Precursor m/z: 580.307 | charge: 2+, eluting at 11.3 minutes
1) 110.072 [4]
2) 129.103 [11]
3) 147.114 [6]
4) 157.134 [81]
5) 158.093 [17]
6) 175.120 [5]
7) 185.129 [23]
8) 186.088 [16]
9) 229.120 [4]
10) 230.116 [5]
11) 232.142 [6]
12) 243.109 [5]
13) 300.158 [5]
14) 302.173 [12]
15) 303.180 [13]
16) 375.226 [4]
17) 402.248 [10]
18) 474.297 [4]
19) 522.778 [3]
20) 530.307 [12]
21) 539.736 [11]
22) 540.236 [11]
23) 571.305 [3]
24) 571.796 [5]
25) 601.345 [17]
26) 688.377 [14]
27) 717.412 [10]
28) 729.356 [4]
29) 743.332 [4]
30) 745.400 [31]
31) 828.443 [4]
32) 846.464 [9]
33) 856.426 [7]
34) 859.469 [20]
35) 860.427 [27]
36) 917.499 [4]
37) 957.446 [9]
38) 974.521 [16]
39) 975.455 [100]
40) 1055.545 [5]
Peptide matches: {"NAGAEGSVVVEK": "99%"}
Formula: C48H82N14O19; Bonds covered: 7 of 11; From protein: Chaperonin GroEL (groEL, A0A1M6E6S5)
Peak assignments: 147.11 = y1+, 375.23 = y3+, 474.30 = y4+, 717.41 = y7+, 846.46 = y8+, 917.50 = y9+, 974.52 = y10+, 186.09 = b2+, 243.11 = b3+, 129.10 = y1-H2O+, 828.44 = y8-H2O+, 158.09 = a2+, 571.31 = precursor-H2O++, 571.80 = precursor-NH3++

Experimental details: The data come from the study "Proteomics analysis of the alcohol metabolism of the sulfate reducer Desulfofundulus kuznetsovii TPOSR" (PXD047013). Sample organism: Desulfofundulus sp. TPOSR. Sample details: strain: TPOSR (DSM 110707); genome: GCF_011393055.1; material: cells; time: mid-exponential phase. Enzyme: trypsin. Acquisition details: instrument Orbitrap Exploris 480, fragmentation HCD.